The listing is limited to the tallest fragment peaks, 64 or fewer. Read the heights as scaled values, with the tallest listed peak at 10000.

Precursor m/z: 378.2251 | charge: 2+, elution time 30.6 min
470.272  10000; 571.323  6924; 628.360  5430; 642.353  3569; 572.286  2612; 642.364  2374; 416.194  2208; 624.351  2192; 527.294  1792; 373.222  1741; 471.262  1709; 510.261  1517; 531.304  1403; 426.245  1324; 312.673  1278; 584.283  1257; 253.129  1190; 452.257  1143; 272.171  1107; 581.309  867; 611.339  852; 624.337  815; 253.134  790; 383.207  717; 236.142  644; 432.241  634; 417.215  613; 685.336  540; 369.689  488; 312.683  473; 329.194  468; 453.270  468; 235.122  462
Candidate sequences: {"LATPTPR": 0.98}
Precursor mass error: +2.5 ppm
Explained intensity: 47%
Cleavages seen: 5 of 6
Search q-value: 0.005
Peak annotations:
470.272  10000 [y4]; 571.323  6924 [y5]; 628.360  5430 [unknown]; 642.353  3569 [y6]; 572.286  2612 [unknown]; 642.364  2374 [unknown]; 416.194  2208 [unknown]; 624.351  2192 [y6-H2O]; 527.294  1792 [unknown]; 373.222  1741 [y3]; 471.262  1709 [unknown]; 510.261  1517 [unknown]; 531.304  1403 [unknown]; 426.245  1324 [unknown]; 312.673  1278 [y6-H2O++]; 584.283  1257 [unknown]; 253.129  1190 [unknown]; 452.257  1143 [y4-H2O]; 272.171  1107 [y2]; 581.309  867 [unknown]; 611.339  852 [unknown]; 624.337  815 [unknown]; 253.134  790 [unknown]; 383.207  717 [unknown]; 236.142  644 [unknown]; 432.241  634 [unknown]; 417.215  613 [unknown]; 685.336  540 [unknown]; 369.689  488 [unknown]; 312.683  473 [unknown]; 329.194  468 [unknown]; 453.270  468 [unknown]; 235.122  462 [unknown]

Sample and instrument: Proteins extracted in SDT buffer at 95°C, FASP digestion with trypsin, peptides extracted with formic acid/acetonitrile into PEG-preloaded vials; nanoLC (RSLC, 2-column, 108 min) DDA on timsTOF HT. Enzyme used for proteolysis: trypsin. Spectra from timsTOF HT.